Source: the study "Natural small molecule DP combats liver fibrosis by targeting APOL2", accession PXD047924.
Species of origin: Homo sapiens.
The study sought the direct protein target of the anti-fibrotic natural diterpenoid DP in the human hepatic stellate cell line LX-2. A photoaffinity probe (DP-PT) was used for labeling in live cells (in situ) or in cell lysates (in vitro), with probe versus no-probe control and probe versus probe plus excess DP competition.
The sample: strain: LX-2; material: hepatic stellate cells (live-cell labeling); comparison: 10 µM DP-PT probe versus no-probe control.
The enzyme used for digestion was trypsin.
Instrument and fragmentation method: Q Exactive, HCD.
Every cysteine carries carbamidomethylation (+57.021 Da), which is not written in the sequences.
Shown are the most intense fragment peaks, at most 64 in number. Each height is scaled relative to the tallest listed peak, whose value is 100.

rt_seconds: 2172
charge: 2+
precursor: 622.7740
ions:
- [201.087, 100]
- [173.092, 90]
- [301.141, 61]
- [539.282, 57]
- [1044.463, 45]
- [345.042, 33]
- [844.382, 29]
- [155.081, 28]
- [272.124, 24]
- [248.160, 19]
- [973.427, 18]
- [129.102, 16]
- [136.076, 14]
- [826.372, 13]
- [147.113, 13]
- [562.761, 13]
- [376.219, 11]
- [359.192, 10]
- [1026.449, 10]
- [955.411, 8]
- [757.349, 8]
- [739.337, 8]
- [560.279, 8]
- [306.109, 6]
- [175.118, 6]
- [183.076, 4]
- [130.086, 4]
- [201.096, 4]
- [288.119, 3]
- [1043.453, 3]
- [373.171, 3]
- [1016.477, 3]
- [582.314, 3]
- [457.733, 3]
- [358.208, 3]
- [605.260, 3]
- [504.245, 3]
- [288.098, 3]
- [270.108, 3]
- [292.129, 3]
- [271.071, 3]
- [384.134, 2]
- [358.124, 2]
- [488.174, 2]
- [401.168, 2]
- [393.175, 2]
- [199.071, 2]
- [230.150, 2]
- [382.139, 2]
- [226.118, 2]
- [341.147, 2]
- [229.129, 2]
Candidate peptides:
  AEAESW(diox)YQTK	fairly confident, 90%
Mods: dioxidation on W6; Calculated mass: 1243.5357 Da; Share of listed intensity explained: 74%; Order taken from the database: A1-E2
Explained peaks:
m/z 129.102: y1-H2O
m/z 130.086: y1-NH3
m/z 136.076: imm Y
m/z 147.113: y1
m/z 173.092: a2
m/z 183.076: b2-H2O
m/z 201.087: b2
m/z 230.150: y2-H2O
m/z 248.160: y2
m/z 270.108: internal-AES-H2O
m/z 272.124: b3
m/z 288.098: internal-SW(diox)-H2O
m/z 288.119: internal-AES
m/z 292.129: internal-YQ
m/z 306.109: internal-SW(diox)
m/z 358.208: y3-H2O
m/z 359.192: y3-NH3
m/z 373.171: a4
m/z 376.219: y3
m/z 382.139: internal-W(diox)Y
m/z 393.175: internal-YQT
m/z 401.168: b4
m/z 539.282: y4
m/z 739.337: y5-H2O
m/z 757.349: y5
m/z 826.372: y6-H2O
m/z 844.382: y6
m/z 955.411: y7-H2O
m/z 973.427: y7
m/z 1026.449: y8-H2O
m/z 1044.463: y8